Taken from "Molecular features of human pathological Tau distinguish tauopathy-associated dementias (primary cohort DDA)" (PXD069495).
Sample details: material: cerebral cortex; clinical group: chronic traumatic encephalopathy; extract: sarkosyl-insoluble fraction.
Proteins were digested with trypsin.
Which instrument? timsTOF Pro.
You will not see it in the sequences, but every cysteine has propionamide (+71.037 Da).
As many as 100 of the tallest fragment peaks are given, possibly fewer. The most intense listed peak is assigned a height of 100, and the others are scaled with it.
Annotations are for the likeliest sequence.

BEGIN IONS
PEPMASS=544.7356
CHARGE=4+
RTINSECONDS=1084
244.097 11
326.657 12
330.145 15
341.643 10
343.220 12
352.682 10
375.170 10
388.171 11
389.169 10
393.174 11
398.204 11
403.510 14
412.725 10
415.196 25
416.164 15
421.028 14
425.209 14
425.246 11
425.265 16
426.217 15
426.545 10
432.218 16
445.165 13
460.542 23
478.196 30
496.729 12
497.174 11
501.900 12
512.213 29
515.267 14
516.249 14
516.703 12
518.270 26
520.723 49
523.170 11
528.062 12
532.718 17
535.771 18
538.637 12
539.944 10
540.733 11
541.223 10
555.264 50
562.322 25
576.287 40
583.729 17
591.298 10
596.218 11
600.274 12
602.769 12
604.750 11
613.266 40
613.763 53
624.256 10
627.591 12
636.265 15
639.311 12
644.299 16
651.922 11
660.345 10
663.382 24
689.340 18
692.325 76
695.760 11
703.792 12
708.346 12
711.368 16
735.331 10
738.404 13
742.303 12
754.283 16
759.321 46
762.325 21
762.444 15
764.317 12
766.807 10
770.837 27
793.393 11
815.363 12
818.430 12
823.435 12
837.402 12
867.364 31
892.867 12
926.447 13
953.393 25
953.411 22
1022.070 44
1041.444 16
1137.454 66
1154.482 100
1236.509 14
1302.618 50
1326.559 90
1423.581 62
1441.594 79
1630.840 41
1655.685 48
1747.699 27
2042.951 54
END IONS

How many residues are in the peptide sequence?
The peptide is 19 residues long.

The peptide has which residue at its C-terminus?
Arginine, R.

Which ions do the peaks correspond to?
555.264 y(4)
692.325 y(5) +H
953.393 y(7) +SC
520.723 y(8) 2+ +S
1154.482 y(9) +N
613.266 y(10) 2+ +A
1326.559 y(11) +T
1441.594 y(12) +D
770.837 y(13) 2+ +V
1655.685 y(14) +D
393.174 b(4)
636.265 b(6) +QD
735.331 b(7) +V
512.213 y(8)-NH3 2+
1137.454 y(9)-NH3
604.750 y(10)-NH3 2+
1423.581 y(12)-H2O
762.325 y(13)-NH3 2+
375.170 b(4)-H2O
478.196 int. SFQD
613.763 y(10) 2+ isotope

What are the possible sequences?
SASFQDVDTANSSCHHQDR
Estimated probability: 99%

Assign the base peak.
The identity of the m/z 1154.482 peak is y(9): the last 9 residues (NSSCHHQDR), charge 1+.

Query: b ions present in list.
b4, b6 and b7.

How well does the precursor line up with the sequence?
m/z (calc) = 544.7332; error = +4.5 ppm.